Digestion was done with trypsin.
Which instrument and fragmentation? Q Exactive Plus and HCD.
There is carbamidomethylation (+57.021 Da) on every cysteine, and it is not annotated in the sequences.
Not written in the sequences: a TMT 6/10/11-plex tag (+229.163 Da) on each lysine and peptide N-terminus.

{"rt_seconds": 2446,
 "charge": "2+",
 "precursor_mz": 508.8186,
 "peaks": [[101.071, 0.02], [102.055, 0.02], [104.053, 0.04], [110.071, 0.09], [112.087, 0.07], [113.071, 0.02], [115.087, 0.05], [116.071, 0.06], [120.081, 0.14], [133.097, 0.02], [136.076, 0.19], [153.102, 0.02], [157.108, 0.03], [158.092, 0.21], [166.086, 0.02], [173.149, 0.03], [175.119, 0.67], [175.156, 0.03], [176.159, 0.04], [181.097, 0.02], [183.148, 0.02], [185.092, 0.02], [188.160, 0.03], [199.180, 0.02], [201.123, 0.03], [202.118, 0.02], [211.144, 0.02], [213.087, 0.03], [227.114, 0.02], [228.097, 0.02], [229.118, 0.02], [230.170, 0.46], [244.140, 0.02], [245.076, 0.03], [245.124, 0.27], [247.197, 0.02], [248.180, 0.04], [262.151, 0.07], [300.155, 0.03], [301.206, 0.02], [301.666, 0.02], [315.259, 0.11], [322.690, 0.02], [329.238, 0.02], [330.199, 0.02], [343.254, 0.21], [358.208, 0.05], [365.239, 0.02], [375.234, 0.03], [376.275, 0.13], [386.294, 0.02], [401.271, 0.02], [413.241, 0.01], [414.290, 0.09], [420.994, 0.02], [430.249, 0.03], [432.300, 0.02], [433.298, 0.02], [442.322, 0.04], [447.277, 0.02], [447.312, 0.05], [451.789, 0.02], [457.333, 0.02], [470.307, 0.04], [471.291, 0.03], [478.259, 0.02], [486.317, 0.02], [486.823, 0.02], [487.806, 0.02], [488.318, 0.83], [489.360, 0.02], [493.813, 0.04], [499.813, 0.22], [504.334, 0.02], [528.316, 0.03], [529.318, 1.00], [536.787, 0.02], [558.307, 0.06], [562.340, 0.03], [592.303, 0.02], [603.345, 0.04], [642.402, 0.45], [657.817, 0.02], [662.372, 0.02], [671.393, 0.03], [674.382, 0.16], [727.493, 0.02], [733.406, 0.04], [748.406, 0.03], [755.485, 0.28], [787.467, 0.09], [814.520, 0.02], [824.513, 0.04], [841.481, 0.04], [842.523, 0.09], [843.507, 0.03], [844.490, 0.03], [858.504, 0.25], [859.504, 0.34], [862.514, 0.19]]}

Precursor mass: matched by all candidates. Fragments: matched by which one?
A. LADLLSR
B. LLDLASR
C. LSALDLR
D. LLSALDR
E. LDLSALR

A; LADLLSR. Matched b and y ions stand at 12 for A, 6 for B, 4 for C, 5 for D and 4 for E.

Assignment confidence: almost certain, 99%
Annotated peaks:
175.119 y1
262.151 y2
375.234 y3
488.318 y4
603.345 y5
674.382 y6
343.254 b1
414.290 b2
529.318 b3
642.402 b4
755.485 b5
842.523 b6
157.108 y1-H2O
158.092 y1-NH3
244.140 y2-H2O
245.124 y2-NH3
358.208 y3-NH3
470.307 y4-H2O
471.291 y4-NH3
824.513 b6-H2O
315.259 a1
386.294 a2
727.493 a5
814.520 a6
499.813 precursor-H2O(2+)
201.123 internal-LS
229.118 internal-DL
300.155 internal-ADL
413.241 internal-ADLL
112.087 imm. R-NH3
230.170 whole tag